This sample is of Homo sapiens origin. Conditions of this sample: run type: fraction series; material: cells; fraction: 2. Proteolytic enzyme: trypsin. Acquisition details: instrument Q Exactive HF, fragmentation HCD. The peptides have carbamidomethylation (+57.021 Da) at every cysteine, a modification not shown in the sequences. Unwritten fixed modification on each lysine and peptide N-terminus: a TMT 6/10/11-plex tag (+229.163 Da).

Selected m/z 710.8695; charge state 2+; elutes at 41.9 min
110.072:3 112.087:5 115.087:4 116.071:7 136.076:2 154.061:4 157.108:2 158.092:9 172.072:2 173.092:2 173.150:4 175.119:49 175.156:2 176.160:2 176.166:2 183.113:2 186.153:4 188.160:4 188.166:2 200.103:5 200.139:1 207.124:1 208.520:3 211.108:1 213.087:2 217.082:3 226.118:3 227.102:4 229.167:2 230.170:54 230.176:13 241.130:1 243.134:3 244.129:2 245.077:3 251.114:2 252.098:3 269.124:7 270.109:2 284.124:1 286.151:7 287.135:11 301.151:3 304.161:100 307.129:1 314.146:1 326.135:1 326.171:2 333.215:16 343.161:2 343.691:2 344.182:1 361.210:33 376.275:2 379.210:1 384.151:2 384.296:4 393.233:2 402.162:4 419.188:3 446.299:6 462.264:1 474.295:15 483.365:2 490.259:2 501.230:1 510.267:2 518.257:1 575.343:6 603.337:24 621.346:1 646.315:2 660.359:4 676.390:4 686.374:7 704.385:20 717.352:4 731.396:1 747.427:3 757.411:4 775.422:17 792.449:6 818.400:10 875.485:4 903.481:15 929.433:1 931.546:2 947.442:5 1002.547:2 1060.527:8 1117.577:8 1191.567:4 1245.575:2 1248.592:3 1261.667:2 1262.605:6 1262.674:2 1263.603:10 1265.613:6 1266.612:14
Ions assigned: 175.119: y1 +R | 304.161: y2 +E | 419.188: y3 +D | 518.257: y4 +V | 646.315: y5 +Q | 717.352: y6 +A | 818.400: y7 +T | 947.442: y8 +E | 1060.527: y9 +I | 361.210: b1 +M | 474.295: b2 +I | 603.337: b3 +E | 704.385: b4 +T | 775.422: b5 +A | 903.481: b6 +Q | 1002.547: b7 +V | 1117.577: b8 +D | 157.108: y1-18 | 158.092: y1-17 | 286.151: y2-18 | 287.135: y2-17 | 402.162: y3-17 | 501.230: y4-17 | 929.433: y8-18 | 686.374: b4-18 | 757.411: b5-18 | 333.215: a1 | 446.299: a2 | 575.343: a3 | 676.390: a4 | 747.427: a5 | 875.485: a6 | 173.092: internal TA | 200.103: internal AQ | 217.082: internal DE-28 | 243.134: internal IE | 245.077: internal DE | 301.151: internal TAQ | 326.171: internal IET-18 | 343.161: internal QVD | 344.182: internal IET | 112.087: R-17 immonium | 230.170: intact tag
Best candidate: MIETAQVDER
Assignment confidence: confident, 99%
Modified residues: only the fixed ones
Formula: C56[13C]4H102N15[15N]O21S
Calculated monoisotopic mass: 1419.7231 Da
Error: +1.0 ppm
Bond coverage: 9 of 9
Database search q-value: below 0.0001
Taxon: Homo sapiens
Measured neutral mass: 1419.724 Da
Order not fixed by the main ion series: none